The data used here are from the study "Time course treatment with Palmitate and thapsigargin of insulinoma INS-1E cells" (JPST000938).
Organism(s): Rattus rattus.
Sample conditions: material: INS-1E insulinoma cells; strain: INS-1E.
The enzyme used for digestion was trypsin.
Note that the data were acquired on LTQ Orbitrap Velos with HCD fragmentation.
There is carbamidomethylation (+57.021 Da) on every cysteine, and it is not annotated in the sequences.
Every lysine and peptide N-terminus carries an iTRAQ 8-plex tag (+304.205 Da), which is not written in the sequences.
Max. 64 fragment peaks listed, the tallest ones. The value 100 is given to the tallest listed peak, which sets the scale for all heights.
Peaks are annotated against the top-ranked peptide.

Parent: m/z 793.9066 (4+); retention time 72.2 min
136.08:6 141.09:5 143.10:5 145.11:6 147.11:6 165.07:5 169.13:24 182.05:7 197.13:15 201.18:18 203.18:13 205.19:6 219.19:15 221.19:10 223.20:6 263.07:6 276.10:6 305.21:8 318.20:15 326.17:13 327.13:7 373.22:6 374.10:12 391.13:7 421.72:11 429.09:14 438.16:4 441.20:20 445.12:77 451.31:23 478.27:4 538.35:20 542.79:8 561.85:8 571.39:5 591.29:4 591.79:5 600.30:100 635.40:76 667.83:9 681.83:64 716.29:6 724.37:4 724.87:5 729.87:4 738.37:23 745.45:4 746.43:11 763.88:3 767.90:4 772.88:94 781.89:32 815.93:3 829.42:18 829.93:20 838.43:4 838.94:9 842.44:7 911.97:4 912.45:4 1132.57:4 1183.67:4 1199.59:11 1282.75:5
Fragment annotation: 451.31 (y1 +K); 538.35 (y2 +S); 635.40 (y3 +P); 318.20 (y3^2); 842.44 (b4); 421.72 (b4^2); 478.27 (b5^2 +I); 542.79 (b6^2 +E); 1199.59 (b7 +D); 600.30 (b7^2); 681.83 (b8^2 +Y); 738.37 (b9^2 +I); 781.89 (b10^2 +S); 838.43 (b11^2 +L); 911.97 (b12^2 +F); 745.45 (y4-18); 746.43 (y4-17); 373.22 (y4-18^2); 591.29 (b7-18^2); 591.79 (b7-17^2); 772.88 (b10-18^2); 829.42 (b11-18^2); 169.13 (PV-28 internal); 197.13 (PV internal); 263.07 (DM(ox) internal); 276.10 (M(ox)Q internal); 326.17 (PVE internal); 391.13 (DM(ox)Q internal); 441.20 (PVED internal); 716.29 (PVEDM(ox)Q internal); 136.08 (imm(Y)); 305.21 (tag ion); 829.93 (b11-18^2 13C)
Best hit: HREDIEDYISLFPVEDM(ox)QPSK
Match probability: 99%
Next best: none
Modifications: oxidation on M17
Molecular formula: C126[13C]14H218N34[15N]2O45S
Mass error: -1.1 ppm
Bonds covered: 12 of 20
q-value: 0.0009
Protein match: Mediator of RNA polymerase II transcription subunit 24 (Med24, Q4V8B3)
Location: 834-854
Observed mass: 3171.597 Da
Order not shown by the fragments: H1-D4, P13-Q18